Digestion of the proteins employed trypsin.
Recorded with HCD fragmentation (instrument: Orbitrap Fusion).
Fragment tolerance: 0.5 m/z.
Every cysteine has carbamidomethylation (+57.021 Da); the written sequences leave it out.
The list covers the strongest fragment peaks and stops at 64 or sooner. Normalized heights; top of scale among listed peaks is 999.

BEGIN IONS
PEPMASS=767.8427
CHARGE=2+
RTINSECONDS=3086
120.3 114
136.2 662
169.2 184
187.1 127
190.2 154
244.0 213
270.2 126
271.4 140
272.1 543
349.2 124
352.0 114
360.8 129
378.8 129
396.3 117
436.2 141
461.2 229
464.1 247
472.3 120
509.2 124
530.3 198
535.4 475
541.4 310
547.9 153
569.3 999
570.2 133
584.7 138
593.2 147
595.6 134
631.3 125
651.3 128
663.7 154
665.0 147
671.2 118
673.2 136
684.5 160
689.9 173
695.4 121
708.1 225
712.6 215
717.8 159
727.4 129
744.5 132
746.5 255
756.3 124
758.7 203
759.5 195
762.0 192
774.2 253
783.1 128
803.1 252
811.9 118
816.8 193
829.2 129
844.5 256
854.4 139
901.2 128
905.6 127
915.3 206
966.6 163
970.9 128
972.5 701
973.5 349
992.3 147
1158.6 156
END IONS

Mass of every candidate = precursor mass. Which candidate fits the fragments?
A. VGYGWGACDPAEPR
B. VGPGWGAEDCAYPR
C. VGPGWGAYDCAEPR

A

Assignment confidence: confident
Ions assigned: y2 272.1 | y4 472.3 | y5 569.3 | y6 684.5 | y7 844.5 | y8 915.3 | y9 972.5 | y10 1158.6 | y12++ 689.9 | a4 349.2 | a5 535.4 | precursor-H2O++ 758.7 | immonium Y 136.2 | y5 isotope 570.2 | y9 isotope 973.5